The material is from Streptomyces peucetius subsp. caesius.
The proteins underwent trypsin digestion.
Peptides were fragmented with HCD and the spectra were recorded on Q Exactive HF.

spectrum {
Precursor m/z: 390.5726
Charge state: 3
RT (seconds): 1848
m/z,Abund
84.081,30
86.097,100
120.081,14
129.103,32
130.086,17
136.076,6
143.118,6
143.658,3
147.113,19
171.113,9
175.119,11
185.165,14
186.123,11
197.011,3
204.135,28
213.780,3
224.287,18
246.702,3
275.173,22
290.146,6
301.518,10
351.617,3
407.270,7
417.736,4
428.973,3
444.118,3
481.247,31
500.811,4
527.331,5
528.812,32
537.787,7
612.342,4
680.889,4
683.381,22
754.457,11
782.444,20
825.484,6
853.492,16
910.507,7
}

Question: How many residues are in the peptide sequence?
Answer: The peptide is 12 residues long.

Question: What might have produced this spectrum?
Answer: LGADRVIAVAGK [0.99]

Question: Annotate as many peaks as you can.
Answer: Imm-L/I 86.10 | y11 2+ 528.81 | y1-H2O 129.10 | Imm-K-NH3 84.08 | y2 204.14 | y3 275.17 | y1 147.11 | y1-NH3 130.09 | y2-H2O 186.12 | b2 171.11 | y8 2+ 407.27 | a2 143.12 | b6 612.34

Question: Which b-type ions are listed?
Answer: b2 and b6.

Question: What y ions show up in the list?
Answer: y1, y2, y3, y8 and y11.